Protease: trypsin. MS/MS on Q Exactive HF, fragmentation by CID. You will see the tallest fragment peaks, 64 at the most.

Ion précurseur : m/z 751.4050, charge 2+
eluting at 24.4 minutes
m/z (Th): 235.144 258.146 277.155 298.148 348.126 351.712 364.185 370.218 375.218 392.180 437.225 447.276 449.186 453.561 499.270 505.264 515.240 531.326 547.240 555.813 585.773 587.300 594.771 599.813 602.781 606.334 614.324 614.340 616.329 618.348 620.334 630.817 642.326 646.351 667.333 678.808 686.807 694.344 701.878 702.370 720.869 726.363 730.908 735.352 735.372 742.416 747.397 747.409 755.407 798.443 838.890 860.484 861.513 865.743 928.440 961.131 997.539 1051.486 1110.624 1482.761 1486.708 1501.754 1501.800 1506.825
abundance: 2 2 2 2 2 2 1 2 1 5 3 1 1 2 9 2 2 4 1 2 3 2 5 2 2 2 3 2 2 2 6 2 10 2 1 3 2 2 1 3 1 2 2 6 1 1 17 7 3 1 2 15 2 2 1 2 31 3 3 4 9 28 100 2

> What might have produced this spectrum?
VYEIHITDASVVR [0.99]

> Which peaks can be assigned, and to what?
531.326 = y5 | 646.351 = y6 | 747.397 = y7 | 860.484 = y8 | 997.539 = y9 | 499.270 = y9(2+) | 1110.624 = y10 | 555.813 = y10(2+) | 620.334 = y11(2+) | 701.878 = y12(2+) | 392.180 = b3 | 505.264 = b4 | 642.326 = b5 | 755.407 = b6 | 235.144 = a2 | 364.185 = a3 | 614.324 = a5 | 1501.800 = parent | 258.146 = int ASV

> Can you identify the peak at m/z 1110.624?
m/z 1110.624 represents y10, namely the last 10 residues (IHITDASVVR), charge 1+.

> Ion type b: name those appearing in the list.
b3, b4, b5 and b6.

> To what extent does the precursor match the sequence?
Referenced to the computed m/z of 751.4041, the error is +1.2 ppm.

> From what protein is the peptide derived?
WD repeat-containing protein 70 (Wdr70, Q3TWF6), residues 467 to 479.